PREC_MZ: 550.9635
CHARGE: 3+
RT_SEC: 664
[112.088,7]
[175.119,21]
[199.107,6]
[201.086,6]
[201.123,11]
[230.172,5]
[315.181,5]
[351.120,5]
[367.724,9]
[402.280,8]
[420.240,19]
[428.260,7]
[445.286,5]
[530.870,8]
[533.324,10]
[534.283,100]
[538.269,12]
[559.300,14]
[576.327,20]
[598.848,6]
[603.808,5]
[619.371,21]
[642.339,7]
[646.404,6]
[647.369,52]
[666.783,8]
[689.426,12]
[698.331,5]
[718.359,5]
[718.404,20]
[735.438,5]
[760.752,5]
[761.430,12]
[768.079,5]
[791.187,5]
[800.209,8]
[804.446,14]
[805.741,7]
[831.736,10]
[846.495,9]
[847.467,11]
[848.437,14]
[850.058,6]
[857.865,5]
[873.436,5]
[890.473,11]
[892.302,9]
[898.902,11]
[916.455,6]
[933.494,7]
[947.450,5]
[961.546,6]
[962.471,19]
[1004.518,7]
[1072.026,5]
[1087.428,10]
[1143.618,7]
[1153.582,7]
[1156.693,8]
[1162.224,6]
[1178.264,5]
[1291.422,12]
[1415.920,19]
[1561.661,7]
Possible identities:
- [TMTpro]-DNLAEDIMR[Deamidated]LR, good, 90%
Explained intensity: 48% | Neutral mass: 1649.869 Da | Residues whose order the peaks leave open: R9-L10
What each peak is: y1+ (175.119), y3+ (445.286), y4+ (576.327), y6+ (804.446), y7+ (933.494), y8+ (1004.518), y9++ (559.300), b1+ (420.240), b2+ (534.283), b3+ (647.369), b4+ (718.404), b6+ (962.471), y3-NH3+ (428.260), y7-NH3+ (916.455), a3+ (619.371), AE internal (201.086), imm R-NH3 (112.088)

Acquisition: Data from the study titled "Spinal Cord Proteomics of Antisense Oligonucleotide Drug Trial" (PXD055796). This sample is of Homo sapiens origin. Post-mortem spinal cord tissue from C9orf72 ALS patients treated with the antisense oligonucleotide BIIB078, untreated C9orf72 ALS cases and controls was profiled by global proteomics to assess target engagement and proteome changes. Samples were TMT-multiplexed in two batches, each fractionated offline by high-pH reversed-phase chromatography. Recorded for this sample: run type: fraction series; material: spinal cord tissue; extract: high-pH reversed-phase peptide fraction; fraction: 60. Cleaved with trypsin. Instrument: Orbitrap Astral; fragmentation: HCD.